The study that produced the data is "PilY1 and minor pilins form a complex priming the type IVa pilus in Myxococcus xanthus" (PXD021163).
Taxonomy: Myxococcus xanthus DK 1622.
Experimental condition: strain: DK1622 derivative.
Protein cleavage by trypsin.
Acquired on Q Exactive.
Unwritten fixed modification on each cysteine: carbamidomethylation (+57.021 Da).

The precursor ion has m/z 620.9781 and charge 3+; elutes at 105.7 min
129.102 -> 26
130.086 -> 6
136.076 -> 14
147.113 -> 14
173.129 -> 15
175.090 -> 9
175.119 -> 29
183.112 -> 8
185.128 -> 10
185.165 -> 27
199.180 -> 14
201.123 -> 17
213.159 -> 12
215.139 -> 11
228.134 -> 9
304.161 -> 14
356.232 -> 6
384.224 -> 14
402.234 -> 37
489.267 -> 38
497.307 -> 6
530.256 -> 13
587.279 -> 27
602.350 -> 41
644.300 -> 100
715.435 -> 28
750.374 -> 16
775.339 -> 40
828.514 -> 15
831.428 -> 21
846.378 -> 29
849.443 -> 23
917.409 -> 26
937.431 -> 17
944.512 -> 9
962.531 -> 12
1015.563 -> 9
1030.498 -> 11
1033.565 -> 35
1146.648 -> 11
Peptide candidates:
  LSAMLDTVLAAMGGPEER, confident
Mass error: +0.2 ppm; Protein match: Esterase (MXAN_7013, Q1CWU7); Position in protein: 59-76; Protein's organism: Myxococcus xanthus
Annotation:
173.13	a2
175.12	y1
183.11	b2-H2O
185.13	internal LA
185.17	internal VL-CO
201.12	b2
213.16	internal VL
304.16	y2
530.26	y4
587.28	y5
644.30	y6
775.34	y7
831.43	b8
846.38	y8
917.41	y9
944.51	b9
1030.50	y10
Probably mixed in: ELGLHEAVLALLLSPSAK, 3+, precursor 621.03. Ions: y1 147.11, y4 402.23, y5 489.27, y6 602.35, y7 715.44, b7 750.37, y8 828.51, b8 849.44, b9 962.53, b10 1033.57, b11 1146.65